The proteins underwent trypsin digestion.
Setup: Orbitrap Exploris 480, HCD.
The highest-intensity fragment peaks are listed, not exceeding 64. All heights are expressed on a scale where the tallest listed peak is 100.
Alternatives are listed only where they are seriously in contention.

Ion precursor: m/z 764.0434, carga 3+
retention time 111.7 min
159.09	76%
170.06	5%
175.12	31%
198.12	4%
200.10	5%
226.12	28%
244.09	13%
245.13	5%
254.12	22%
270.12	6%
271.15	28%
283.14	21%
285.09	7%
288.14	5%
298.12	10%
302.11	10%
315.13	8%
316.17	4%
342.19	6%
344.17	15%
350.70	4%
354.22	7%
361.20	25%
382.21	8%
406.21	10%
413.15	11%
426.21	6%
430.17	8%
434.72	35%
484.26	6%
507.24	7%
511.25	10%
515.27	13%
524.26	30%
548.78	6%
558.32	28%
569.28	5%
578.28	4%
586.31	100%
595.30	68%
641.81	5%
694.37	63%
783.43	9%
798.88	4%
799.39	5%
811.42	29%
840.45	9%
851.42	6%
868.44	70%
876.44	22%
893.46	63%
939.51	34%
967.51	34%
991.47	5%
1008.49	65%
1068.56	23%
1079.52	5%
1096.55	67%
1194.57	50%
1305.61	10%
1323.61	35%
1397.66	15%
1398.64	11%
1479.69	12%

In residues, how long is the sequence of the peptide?
It has 19 residues.

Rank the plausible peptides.
NRPFAPQGVEWDQAVAYWR
Probability correct: 99%

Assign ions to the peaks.
175.12 (y1 +R) | 361.20 (y2 +W) | 524.26 (y3 +Y) | 595.30 (y4 +A) | 694.37 (y5 +V) | 893.46 (y7 +QA) | 1008.49 (y8 +D) | 1194.57 (y9 +W) | 1323.61 (y10 +E) | 1479.69 (y12 +GV) | 271.15 (b2 +NR) | 515.27 (b4 +PF) | 586.31 (b5 +A) | 342.19 (b6(2+) +P) | 811.42 (b7 +Q) | 406.21 (b7(2+)) | 868.44 (b8 +G) | 434.72 (b8(2+)) | 967.51 (b9 +V) | 484.26 (b9(2+)) | 1096.55 (b10 +E) | 548.78 (b10(2+)) | 641.81 (b11(2+) +W) | 1397.66 (b12 +D) | 798.88 (b14(2+) +QA) | 344.17 (y2-NH3) | 507.24 (y3-NH3) | 578.28 (y4-NH3) | 876.44 (y7-NH3) | 991.47 (y8-NH3) | 1305.61 (y10-H2O) | 254.12 (b2-NH3) | 569.28 (b5-NH3) | 851.42 (b8-NH3) | 426.21 (b8-NH3(2+)) | 1079.52 (b10-NH3) | 558.32 (a5) | 783.43 (a7) | 840.45 (a8) | 939.51 (a9) | 1068.56 (a10) | 198.12 (internal PQ-CO) | 200.10 (internal QA) | 226.12 (internal PQ) | 244.09 (internal DQ) | 245.13 (internal PF) | 283.14 (internal PQG) | 302.11 (internal WD) | 315.13 (internal DQA) | 316.17 (internal PFA) | 382.21 (internal PQGV) | 430.17 (internal WDQ) | 511.25 (internal PQGVE) | 159.09 (W immonium) | 799.39 (b14(2+)+i)

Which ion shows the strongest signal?
What appears at m/z 586.31 is b5, namely the first 5 residues (NRPFA), charge 1+.

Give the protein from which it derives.
3-isopropylmalate dehydratase large subunit (leuC, Q1LKH4), residues 245 to 263.

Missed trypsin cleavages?
Missed sites: 0.